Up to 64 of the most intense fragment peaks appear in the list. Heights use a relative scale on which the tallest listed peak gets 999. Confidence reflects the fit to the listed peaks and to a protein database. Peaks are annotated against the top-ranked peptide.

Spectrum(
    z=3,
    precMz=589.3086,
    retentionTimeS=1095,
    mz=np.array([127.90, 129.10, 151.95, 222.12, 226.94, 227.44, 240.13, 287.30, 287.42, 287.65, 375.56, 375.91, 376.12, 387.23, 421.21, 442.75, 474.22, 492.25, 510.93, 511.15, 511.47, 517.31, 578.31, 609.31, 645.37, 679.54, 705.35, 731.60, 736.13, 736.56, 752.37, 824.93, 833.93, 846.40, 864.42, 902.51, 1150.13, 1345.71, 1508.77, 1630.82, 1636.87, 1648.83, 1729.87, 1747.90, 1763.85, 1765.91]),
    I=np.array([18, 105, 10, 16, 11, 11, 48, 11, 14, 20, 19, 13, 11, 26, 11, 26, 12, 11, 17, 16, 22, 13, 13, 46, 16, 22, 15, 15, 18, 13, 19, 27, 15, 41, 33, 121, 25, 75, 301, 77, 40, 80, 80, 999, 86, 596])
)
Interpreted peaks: y4 = 517.31, y5 +Q = 645.37, y6++ +K = 387.23, y7 +E = 902.51, y10++ +AED = 609.31, y11 +K = 1345.71, y12 +Y = 1508.77, y13 +K = 1636.87, b3 +EKY = 421.21, b7 = 864.42, b13 = 1648.83, b13++ = 824.93, y7-H2O++ = 442.75, b2-H2O = 240.13, b7-H2O = 846.40, b13-H2O = 1630.82, prec = 1765.91, YKAE internal = 492.25
Top hit: EKYKAEDEKQRDKV
Posterior probability: 99%
Alternative assignments: none close
Chemical formula: C75H124N22O27; Precursor error: +1.9 ppm; Matched intensity: 49%; Bonds covered: 9 of 13; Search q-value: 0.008; Measured neutral mass: 1764.904 Da; Residues whose order the peaks leave open: A5-D7, R11-K13

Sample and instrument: Sample organism: Homo sapiens. The peptides went into the measurement without being digested by a protease.